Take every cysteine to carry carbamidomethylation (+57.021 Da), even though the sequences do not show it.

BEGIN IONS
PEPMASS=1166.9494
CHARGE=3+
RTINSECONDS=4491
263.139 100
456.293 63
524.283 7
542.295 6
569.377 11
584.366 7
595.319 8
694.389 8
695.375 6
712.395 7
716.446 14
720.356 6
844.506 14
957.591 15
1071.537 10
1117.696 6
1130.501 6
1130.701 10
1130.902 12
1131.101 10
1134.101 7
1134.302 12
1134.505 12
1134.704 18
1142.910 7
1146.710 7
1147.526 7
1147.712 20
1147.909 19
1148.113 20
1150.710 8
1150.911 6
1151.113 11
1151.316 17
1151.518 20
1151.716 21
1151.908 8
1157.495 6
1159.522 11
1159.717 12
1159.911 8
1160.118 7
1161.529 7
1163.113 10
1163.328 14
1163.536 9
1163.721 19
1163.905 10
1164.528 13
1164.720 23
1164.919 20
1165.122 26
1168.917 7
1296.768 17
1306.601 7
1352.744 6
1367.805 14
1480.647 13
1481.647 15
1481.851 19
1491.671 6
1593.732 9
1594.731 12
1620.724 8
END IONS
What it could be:
1) GVTVNAVAPGFIATDM(ox)TENLNAEPILQFIPLAR: 0.90
Modifications: oxidation on M16
Formula: C157H252N40O48S
Calculated monoisotopic mass: 3497.8228 Da
Share of listed intensity explained: 24%
Bond coverage: 11 of 32
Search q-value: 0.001
Source protein: 3-oxoacyl-[acyl-carrier-protein] reductase (fabG, P73574)
Species: Synechocystis sp.
Observed mass: 3497.826 Da
Assignments:
- y4, 456.293
- b6-H2O, 524.283
- b6, 542.295
- y5, 569.377
- y10++, 584.366
- b8-H2O, 694.389
- b8-NH3, 695.375
- b8, 712.395
- y6, 716.446
- y7, 844.506
- y8, 957.591
- y11, 1296.768
- y12, 1367.805
- y13, 1481.851

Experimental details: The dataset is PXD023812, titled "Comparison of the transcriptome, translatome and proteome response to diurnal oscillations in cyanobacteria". Material from Synechocystis sp. PCC 6803 substr. GT-I was analysed. Conditions of this sample: strain: PCC 6803 substrain GT-I; material: cells; medium: BG-11; setting: turbidostat photobioreactor, artificial day-night light regime, 7% CO2. The digestion used trypsin. Peptides were fragmented with HCD and the spectra were recorded on Q Exactive HF.